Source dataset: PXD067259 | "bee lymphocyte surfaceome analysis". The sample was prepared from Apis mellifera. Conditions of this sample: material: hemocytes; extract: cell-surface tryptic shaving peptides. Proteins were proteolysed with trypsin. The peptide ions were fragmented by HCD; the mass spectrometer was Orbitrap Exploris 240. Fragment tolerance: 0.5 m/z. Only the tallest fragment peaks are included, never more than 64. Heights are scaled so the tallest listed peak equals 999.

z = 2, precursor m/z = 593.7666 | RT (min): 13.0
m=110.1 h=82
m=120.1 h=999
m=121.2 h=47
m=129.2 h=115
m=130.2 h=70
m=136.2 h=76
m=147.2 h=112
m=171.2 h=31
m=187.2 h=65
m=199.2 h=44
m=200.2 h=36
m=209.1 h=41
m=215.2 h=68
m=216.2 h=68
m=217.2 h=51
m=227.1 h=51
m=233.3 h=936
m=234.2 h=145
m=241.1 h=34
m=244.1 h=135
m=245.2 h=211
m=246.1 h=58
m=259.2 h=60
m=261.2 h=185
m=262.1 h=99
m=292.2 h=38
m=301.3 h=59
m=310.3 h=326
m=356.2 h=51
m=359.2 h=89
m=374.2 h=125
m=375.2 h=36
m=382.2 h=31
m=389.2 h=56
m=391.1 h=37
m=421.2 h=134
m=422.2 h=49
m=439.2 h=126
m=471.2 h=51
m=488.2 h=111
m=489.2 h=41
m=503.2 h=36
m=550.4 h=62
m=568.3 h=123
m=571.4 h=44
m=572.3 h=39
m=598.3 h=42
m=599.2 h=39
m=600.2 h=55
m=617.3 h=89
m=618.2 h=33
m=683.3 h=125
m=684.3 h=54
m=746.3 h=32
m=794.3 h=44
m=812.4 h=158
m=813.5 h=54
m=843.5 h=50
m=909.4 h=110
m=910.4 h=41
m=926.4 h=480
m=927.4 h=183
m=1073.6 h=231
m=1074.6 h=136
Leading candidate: IFNEDEEYK, probability 99%
Modifications: none; Precursor mass error: -0.3 ppm; Backbone bonds with an ion: 8 of 8; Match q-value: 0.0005; Precursor neutral mass: 1185.519 Da; Order taken from the database: none
Ions assigned:
m=110.1 h=82 [n/a]
m=120.1 h=999 [Imm-F]
m=121.2 h=47 [n/a]
m=129.2 h=115 [y1-H2O]
m=130.2 h=70 [n/a]
m=136.2 h=76 [Imm-Y]
m=147.2 h=112 [y1]
m=171.2 h=31 [n/a]
m=187.2 h=65 [n/a]
m=199.2 h=44 [n/a]
m=200.2 h=36 [n/a]
m=209.1 h=41 [n/a]
m=215.2 h=68 [n/a]
m=216.2 h=68 [n/a]
m=217.2 h=51 [n/a]
m=227.1 h=51 [n/a]
m=233.3 h=936 [a2]
m=234.2 h=145 [n/a]
m=241.1 h=34 [n/a]
m=244.1 h=135 [n/a]
m=245.2 h=211 [n/a]
m=246.1 h=58 [n/a]
m=259.2 h=60 [n/a]
m=261.2 h=185 [b2]
m=262.1 h=99 [n/a]
m=292.2 h=38 [y2-H2O]
m=301.3 h=59 [n/a]
m=310.3 h=326 [y2]
m=356.2 h=51 [n/a]
m=359.2 h=89 [n/a]
m=374.2 h=125 [n/a]
m=375.2 h=36 [b3]
m=382.2 h=31 [n/a]
m=389.2 h=56 [n/a]
m=391.1 h=37 [n/a]
m=421.2 h=134 [y3-H2O]
m=422.2 h=49 [n/a]
m=439.2 h=126 [y3]
m=471.2 h=51 [n/a]
m=488.2 h=111 [n/a]
m=489.2 h=41 [n/a]
m=503.2 h=36 [n/a]
m=550.4 h=62 [y4-H2O]
m=568.3 h=123 [y4]
m=571.4 h=44 [n/a]
m=572.3 h=39 [n/a]
m=598.3 h=42 [n/a]
m=599.2 h=39 [n/a]
m=600.2 h=55 [n/a]
m=617.3 h=89 [n/a]
m=618.2 h=33 [n/a]
m=683.3 h=125 [y5]
m=684.3 h=54 [y5 isotope]
m=746.3 h=32 [n/a]
m=794.3 h=44 [n/a]
m=812.4 h=158 [y6]
m=813.5 h=54 [y6 isotope]
m=843.5 h=50 [n/a]
m=909.4 h=110 [y7-NH3]
m=910.4 h=41 [y7-NH3 isotope]
m=926.4 h=480 [y7]
m=927.4 h=183 [y7 isotope]
m=1073.6 h=231 [y8]
m=1074.6 h=136 [y8 isotope]